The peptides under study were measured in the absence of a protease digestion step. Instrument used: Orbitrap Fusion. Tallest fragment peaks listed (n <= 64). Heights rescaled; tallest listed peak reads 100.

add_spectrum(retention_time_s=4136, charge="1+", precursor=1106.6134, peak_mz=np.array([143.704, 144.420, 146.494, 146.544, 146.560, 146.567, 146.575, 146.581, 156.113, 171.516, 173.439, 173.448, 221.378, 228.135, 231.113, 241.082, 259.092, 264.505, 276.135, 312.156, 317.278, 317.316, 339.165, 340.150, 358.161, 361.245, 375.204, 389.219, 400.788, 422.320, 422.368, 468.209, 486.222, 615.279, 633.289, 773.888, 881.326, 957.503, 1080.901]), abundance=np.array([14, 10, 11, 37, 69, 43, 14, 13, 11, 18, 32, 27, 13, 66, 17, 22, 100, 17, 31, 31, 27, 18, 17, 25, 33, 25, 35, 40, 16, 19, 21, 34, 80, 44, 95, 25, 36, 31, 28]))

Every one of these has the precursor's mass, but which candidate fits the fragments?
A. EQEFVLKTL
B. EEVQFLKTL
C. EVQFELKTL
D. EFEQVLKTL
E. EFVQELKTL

EEVQFLKTL (B). b and y ion matches: 2 for A, 5 for B, 2 for C, 2 for D and 2 for E.

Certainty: very high
Explained peaks:
* 361.245 = y3 +KTL
* 259.092 = b2 +EE
* 358.161 = b3 +V
* 486.222 = b4 +Q
* 633.289 = b5 +F
* 468.209 = b4-H2O
* 615.279 = b5-H2O
* 957.503 = b8-H2O
* 375.204 = internal-VQF
* 389.219 = internal-QFL